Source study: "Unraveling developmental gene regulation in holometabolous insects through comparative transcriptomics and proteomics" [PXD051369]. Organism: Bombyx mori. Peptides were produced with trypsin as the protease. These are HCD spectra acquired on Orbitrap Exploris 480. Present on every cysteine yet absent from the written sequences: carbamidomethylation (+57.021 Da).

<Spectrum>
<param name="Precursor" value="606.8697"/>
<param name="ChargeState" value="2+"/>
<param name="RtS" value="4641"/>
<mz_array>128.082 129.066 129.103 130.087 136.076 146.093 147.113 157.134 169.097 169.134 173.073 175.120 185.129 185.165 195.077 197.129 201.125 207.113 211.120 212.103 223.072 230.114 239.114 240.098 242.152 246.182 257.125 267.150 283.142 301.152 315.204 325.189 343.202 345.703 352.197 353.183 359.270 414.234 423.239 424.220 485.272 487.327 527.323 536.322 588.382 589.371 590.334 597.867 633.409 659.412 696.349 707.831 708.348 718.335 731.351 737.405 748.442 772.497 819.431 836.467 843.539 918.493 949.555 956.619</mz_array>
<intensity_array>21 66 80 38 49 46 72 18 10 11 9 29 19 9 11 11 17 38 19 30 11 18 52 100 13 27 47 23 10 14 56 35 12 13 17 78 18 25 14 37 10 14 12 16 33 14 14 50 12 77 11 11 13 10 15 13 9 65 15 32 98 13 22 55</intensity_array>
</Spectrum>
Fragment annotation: 147.113: y1 | 246.182: y2 | 359.270: y3 | 487.327: y4 | 659.412: y6 | 772.497: y7 | 843.539: y8 | 956.619: y9 | 257.125: b2 | 129.103: y1-18 | 130.087: y1-17 | 239.114: b2-18 | 240.098: b2-17 | 352.197: b3-18 | 353.183: b3-17 | 423.239: b4-18 | 424.220: b4-17 | 536.322: b5-18 | 836.467: b8-18 | 949.555: b9-18 | 597.867: prec-18^2 | 157.134: int. IA-28 | 185.129: int. IA | 212.103: int. TQ-18 | 230.114: int. TQ | 242.152: int. QI | 283.142: int. ATQ-18 | 301.152: int. ATQ | 325.189: int. TQL-18 | 343.202: int. TQL | 414.234: int. LATQ
Likeliest peptide: QQIALATQLVK [almost certain, 99%]
Modified residues: none
Theoretical neutral mass: 1211.7238 Da
Cleavages seen: 8 of 10
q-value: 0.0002
Protein: T-complex protein 1 subunit epsilon (101743807, A0A8R1WPM8)
Organism: Bombyx mori
Precursor neutral mass: 1211.725 Da